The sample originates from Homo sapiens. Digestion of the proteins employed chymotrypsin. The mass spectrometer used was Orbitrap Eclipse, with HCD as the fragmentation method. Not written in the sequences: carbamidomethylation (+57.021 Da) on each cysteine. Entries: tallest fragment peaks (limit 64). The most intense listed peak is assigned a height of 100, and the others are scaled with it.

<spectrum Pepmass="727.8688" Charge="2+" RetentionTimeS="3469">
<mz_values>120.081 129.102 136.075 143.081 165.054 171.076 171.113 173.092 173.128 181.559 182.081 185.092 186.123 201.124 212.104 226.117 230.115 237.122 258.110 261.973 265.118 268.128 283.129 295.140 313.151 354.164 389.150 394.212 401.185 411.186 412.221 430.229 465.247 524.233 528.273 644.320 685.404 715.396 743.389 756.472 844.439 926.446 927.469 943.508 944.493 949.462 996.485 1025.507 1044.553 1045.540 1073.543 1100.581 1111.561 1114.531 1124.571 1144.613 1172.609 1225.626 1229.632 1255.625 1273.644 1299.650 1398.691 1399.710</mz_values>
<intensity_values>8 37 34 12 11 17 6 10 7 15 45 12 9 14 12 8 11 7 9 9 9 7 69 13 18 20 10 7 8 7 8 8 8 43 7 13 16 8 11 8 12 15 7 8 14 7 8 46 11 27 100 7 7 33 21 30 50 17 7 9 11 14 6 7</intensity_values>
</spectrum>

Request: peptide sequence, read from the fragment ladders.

The neutral mass of the precursor (m/z 727.8688, 2+) is 1453.723 Da.

Here is the y series, read from the C-terminus and starting from water plus a proton (19.018):
y1 182.081: +163.063 = Y
y2 283.129: +101.048 = T
y(n) 926.446: +643.317 = residues not identified by this step
y(n) 1025.507: +99.061 = V
y(n) 1124.571: +99.064 = V
y(n) 1225.626: +101.055 = T
Subtract the last y ion from the whole peptide (MH+): 229.10 = a gap that could be Q + T

We read the b series from the N-terminus, starting from a proton (1.007):
b(n) 230.115: +229.108 = a gap that could be Q + T
b(n) 430.229: +200.114 = a gap that could be L/I + S, or T + V
b(n) 685.404: +255.175 = a gap that could be R + V
b(n) 944.493: +259.089 = a gap that could be C(+57.02) + V, or M + Q
b(n) 1073.543: +129.050 = E
b(n) 1172.609: +99.066 = V
b(n) 1273.644: +101.035 = T
The last b ion falls 163.08 short of MH+ minus water, which corresponds to Y

The complement of y 926.446 lies 156.11 from b 685.404: R

Sequence with mass gaps: (229.108 Da)TVVR(259.089 Da)EVTY.

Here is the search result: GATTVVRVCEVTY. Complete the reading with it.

- GAT: calculated 229.106, observed 229.108
- VC[Carbamidomethyl]: calculated 259.099, observed 259.089
The whole peptide comes to 1453.724 Da, against 1453.723 measured.

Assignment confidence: high, 99%
Labelled peaks: 136.075 immonium Y, 173.092 AT internal, 173.128 TV-CO internal, 182.081 y1, 201.124 TV internal, 212.104 b3-H2O, 230.115 b3, 265.118 y2-H2O, 283.129 y2, 313.151 b4-H2O, 389.150 VCE internal, 412.221 b5-H2O, 430.229 b5, 528.273 b10-H2O++, 685.404 b7, 926.446 y7, 927.469 b9-NH3, 944.493 b9, 1025.507 y8, 1045.540 a10, 1073.543 b10, 1124.571 y9, 1144.613 a11, 1172.609 b11, 1225.626 y10, 1255.625 b12-H2O, 1273.644 b12